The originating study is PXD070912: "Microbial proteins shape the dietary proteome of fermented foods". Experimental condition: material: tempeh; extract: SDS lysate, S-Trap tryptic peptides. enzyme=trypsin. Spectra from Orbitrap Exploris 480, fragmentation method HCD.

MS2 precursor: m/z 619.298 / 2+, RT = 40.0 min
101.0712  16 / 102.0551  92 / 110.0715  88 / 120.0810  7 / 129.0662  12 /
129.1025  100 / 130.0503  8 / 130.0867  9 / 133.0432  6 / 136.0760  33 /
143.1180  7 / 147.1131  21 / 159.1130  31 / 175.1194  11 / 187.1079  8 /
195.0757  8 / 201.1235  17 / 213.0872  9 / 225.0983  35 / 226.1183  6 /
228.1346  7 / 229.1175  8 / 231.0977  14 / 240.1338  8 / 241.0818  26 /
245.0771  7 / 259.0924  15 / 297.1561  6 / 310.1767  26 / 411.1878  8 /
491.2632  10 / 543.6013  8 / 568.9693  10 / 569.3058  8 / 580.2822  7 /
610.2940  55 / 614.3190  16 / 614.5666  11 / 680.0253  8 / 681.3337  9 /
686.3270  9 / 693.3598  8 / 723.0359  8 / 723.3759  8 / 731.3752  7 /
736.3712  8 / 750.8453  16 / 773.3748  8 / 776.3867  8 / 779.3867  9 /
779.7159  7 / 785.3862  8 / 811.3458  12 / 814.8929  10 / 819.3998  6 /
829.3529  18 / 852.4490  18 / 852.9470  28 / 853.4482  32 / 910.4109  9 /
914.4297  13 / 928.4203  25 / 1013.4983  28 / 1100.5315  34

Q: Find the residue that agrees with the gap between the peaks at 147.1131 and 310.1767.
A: The residue matching the gap of 163.0636 is tyrosine (Y), residue mass 163.0633.

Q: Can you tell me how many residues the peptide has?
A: 11 residues long.

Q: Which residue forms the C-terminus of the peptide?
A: Lysine, i.e. K.

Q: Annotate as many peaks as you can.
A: y1 147.1131 | y2 310.1767 | y7 785.3862 | y8 914.4297 | y9 1013.4983 | y10 1100.5315 | b2 225.0983 | b8 829.3529 | b9 928.4203 | y1-H2O 129.1025 | y1-NH3 130.0867 | b8-H2O 811.3458 | b9-H2O 910.4109 | precursor-H2O++ 610.2940 | immonium E 102.0551 | immonium H 110.0715 | immonium Y 136.0760

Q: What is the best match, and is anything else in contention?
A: {"HSVEMSSAVYK": "secure, 99%"}

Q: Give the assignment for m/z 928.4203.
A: Ion: b9. m/z: 928.4203. Corresponds to the first 9 residues (HSVEMSSAV), charge 1+.

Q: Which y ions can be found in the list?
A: y1, y2, y7, y8, y9 and y10.